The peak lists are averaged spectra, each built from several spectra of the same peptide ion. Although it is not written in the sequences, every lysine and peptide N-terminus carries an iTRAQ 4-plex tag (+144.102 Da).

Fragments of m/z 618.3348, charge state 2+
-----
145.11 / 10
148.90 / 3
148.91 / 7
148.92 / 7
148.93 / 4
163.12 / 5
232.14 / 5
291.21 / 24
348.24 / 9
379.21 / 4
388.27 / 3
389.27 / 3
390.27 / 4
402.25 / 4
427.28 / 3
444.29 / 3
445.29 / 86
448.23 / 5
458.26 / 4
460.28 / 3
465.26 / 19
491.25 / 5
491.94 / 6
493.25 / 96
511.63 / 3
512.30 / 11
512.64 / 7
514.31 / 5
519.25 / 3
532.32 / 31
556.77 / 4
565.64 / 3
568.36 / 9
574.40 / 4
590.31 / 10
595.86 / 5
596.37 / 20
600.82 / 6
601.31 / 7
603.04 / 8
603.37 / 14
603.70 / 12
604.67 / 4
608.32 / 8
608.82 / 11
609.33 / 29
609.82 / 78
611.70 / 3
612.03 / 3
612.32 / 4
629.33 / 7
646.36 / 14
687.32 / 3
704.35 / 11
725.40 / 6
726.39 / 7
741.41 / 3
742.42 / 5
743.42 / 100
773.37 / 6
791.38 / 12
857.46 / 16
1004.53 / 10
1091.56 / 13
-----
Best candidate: SFNPNSPGK (confident, 99%)
Modified residues: only the fixed ones
Elemental formula: C49[13C]6H86N14[15N]2O16
Theoretical neutral mass: 1234.6550 Da
Share of listed intensity explained: 72%
Bonds covered: 8 of 8
Identified fragments:
- 291.21: y1
- 348.24: y2
- 445.29: y3
- 532.32: y4
- 646.36: y5
- 743.42: y6
- 857.46: y7
- 1004.53: y8
- 232.14: b1
- 379.21: b2
- 493.25: b3
- 590.31: b4
- 704.35: b5
- 791.38: b6
- 427.28: y3-H2O
- 514.31: y4-H2O
- 629.33: y5-NH3
- 725.40: y6-H2O
- 726.39: y6-NH3
- 687.32: b5-NH3
- 773.37: b6-H2O
- 465.26: a3
- 609.33: precursor-H2O++
- 609.82: precursor-NH3++
- 145.11: cleaved tag

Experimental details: The sample was sourced from Plasmodium falciparum. The experiment used HCD for fragmentation.